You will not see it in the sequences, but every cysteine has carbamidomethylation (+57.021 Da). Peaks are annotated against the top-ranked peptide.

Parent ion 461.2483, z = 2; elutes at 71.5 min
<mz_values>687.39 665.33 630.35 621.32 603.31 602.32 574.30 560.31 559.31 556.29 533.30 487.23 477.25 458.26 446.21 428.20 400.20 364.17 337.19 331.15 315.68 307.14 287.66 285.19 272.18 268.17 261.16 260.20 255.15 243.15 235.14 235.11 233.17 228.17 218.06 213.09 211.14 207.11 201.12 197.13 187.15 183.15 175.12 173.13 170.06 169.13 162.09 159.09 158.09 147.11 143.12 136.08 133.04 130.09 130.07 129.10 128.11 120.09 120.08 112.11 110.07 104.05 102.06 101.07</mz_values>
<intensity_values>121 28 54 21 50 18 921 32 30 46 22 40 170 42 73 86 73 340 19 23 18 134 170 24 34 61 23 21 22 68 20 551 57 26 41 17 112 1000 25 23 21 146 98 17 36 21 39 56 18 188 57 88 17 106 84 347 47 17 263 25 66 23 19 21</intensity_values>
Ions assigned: imm F at 120.08 | y1-H2O at 129.10 | y1-NH3 at 130.09 | imm C(cam) at 133.04 | y1 at 147.11 | internal-IP-CO at 183.15 | a2 at 207.11 | internal-IP at 211.14 | internal-GC at 218.06 | internal-FI-CO at 233.17 | b2 at 235.11 | internal-FI at 261.16 | internal-PLG at 268.17 | y5 2+ at 287.66 | y2 at 307.14 | y3 at 364.17 | internal-PLGC at 428.20 | y4 at 477.25 | y5 at 574.30 | y6 at 687.39
Proposed peptides:
1. SFIPLGCK (confident)
Modified residues: only the fixed ones
Molecular formula: C42H68N10O11S
Error: +3.3 ppm
Share of listed intensity explained: 75%
Bonds covered: 6 of 7
Organism: Bombyx mori

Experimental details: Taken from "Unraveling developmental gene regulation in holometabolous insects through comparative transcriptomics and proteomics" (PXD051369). The sample was sourced from Bombyx mori. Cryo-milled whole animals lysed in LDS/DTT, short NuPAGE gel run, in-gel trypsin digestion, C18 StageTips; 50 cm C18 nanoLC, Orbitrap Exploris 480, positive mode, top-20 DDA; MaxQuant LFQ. Experimental condition: material: whole animal; time: pupa, day 3 post-pupation; stage: pupa. The protease used was trypsin. MS2 spectra: HCD, acquired on Orbitrap Exploris 480.